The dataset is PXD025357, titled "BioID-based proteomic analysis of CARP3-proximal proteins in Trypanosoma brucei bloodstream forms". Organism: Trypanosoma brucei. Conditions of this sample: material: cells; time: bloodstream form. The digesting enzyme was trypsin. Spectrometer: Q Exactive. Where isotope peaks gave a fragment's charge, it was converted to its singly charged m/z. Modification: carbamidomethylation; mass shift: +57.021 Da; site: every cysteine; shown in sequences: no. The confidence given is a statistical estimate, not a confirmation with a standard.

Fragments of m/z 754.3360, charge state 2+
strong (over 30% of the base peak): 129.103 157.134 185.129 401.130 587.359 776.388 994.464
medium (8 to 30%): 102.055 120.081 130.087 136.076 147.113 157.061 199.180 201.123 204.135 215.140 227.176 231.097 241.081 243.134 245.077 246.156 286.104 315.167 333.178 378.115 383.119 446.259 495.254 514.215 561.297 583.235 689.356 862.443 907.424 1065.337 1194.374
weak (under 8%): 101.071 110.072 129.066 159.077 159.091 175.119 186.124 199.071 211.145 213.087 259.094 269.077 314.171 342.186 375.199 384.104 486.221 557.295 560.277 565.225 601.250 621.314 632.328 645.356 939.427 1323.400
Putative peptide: (+27.99)-QEDISMSGASVEAR, probability 90%
Modifications: formylation on the N-terminus; Mass error: -3.0 ppm; Bonds covered: 12 of 13; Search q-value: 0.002; Taxon: Trypanosoma brucei; Measured neutral mass: 1506.657 Da; Order not fixed by the main ion series: S10-V11
What each peak is: {"y10": 994.464, "b3": 401.130, "y8": 776.388, "y7": 689.356, "y9": 907.424, "b3-H2O": 383.119, "b2": 286.104, "imm(E)": 102.055, "y2": 246.156, "y5": 561.297, "internal GASV": 315.167, "b1": 157.061, "b5-H2O": 583.235, "b4": 514.215, "y1": 175.119, "imm(Q)": 101.071, "y3": 375.199, "a4": 486.221, "b5": 601.250, "y6": 632.328, "a1": 129.066, "b3-NH3": 384.104, "b2-NH3": 269.077}